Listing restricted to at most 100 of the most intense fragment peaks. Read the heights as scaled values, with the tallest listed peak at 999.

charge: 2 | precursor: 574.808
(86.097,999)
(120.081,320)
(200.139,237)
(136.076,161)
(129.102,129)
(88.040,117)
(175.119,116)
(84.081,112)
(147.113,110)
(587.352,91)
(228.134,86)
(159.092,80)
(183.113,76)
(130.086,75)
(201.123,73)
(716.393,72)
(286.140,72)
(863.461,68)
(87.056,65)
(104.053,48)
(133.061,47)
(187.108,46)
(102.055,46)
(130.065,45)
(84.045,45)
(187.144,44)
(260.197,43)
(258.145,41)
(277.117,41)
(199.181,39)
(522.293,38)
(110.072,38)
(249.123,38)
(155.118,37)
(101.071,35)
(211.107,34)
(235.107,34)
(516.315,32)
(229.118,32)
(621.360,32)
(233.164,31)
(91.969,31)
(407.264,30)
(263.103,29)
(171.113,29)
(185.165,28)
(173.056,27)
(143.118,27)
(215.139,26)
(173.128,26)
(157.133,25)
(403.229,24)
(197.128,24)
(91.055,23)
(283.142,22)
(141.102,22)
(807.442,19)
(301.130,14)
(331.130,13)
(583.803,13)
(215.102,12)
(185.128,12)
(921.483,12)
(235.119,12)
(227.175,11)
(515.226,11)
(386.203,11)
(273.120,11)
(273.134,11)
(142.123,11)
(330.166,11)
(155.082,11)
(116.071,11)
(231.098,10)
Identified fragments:
147.113: y1
260.197: y2
407.264: y3
522.293: y4
621.360: y5
807.442: y6
921.483: y7
228.134: b2
129.102: y1-H2O
130.086: y1-NH3
211.107: b2-NH3
87.056: a1
200.139: a2
187.108: internal VD-CO
215.102: internal VD
235.107: internal DF-CO
263.103: internal DF
273.134: internal NW-CO
301.130: internal NW
515.226: internal NWVD
84.081: imm. K-NH3
86.097: imm. L/I
88.040: imm. D
120.081: imm. F
159.092: imm. W
Match: NLNWVDFLK
Confidence: 0.99
PTMs: none
Elemental formula: C55H81N13O14
Theoretical neutral mass: 1147.6026 Da
Explained intensity: 59%
Cleavages seen: 7 of 8
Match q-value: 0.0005

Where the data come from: Digest: trypsin. Mass spectrometer Q Exactive, fragmentation HCD.